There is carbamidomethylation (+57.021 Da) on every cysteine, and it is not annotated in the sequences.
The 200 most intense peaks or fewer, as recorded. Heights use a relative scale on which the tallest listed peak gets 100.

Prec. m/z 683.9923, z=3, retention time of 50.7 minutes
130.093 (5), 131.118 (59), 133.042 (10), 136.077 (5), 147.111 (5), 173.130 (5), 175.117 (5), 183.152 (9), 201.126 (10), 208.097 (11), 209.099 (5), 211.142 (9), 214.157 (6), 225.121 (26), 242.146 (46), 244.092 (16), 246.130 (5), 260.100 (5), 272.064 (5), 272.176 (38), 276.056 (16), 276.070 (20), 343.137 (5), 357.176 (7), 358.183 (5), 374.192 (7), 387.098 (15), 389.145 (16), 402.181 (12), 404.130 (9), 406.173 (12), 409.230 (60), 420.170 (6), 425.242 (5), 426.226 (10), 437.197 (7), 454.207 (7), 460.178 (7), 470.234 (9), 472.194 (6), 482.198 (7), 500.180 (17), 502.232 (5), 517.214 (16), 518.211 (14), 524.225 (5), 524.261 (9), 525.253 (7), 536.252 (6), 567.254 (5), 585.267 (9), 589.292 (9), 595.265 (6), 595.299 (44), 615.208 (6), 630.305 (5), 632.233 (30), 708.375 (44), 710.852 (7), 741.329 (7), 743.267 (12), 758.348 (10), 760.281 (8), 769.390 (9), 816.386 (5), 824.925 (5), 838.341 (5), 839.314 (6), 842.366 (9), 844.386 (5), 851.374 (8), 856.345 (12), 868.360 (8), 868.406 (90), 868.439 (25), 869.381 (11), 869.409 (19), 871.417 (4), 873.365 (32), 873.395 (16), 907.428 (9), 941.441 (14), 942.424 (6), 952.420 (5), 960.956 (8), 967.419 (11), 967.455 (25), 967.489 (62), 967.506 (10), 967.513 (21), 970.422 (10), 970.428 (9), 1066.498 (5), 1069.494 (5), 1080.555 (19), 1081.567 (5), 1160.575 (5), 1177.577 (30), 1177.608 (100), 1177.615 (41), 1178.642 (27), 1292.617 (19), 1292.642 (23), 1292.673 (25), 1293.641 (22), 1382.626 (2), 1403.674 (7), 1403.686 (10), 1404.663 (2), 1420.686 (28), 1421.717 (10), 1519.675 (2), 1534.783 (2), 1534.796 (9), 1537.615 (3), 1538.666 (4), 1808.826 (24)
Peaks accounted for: y1 +R = 175.117, y2 +P = 272.176, y3 +H = 409.230, y4 +D = 524.261, y5 +A = 595.299, y6 +L = 708.375, y7 +C = 868.406, y8 +V = 967.489, y9 +I = 1080.555, y10 +P = 1177.615, y11 +D = 1292.642, y12 +Q = 1420.686, y12(2+) = 710.852, y14(2+) +DL = 824.925, y15 +C = 1808.826, b2 +LQ = 242.146, b3 +C = 402.181, b4 +D = 517.214, b6 +LQ = 758.348, b7 +D = 873.365, b8 +P = 970.428, y7-17 = 851.374, y10-17 = 1160.575, y12-17 = 1403.674, y14-17(2+) = 816.386, b2-17 = 225.121, b4-17 = 500.180, b6-17 = 741.329, b7-17 = 856.345, b8-18 = 952.420, b9-17 = 1066.498, a2 = 214.157, a3 = 374.192, internal-PI = 211.142, internal-QD = 244.092, internal-DLQ = 357.176, internal-CDL = 389.145, immonium C(cam) = 133.042, y7+i = 869.409, y9+i = 1081.567, y11+i = 1293.641
Plausible peptides: {"LQCDLQDPIVCLADHPR": "very strong"}
Formula: C86H140N26O28S2
Precursor mass error: -10.8 ppm
Share of listed intensity explained: 49%
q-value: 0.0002
Measured neutral mass: 2048.955 Da
Order not fixed by the main ion series: L1-Q2

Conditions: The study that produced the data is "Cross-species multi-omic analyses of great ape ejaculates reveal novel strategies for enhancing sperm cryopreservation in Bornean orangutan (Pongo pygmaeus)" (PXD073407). Species listed for the study: Pan troglodytes and Pongo pygmaeus. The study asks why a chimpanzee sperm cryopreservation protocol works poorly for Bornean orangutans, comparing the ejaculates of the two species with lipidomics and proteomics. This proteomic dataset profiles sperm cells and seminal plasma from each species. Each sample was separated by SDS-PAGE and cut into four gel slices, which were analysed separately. Sample conditions: material: seminal plasma. The sample was digested using trypsin. Analysis was carried out on Orbitrap Fusion.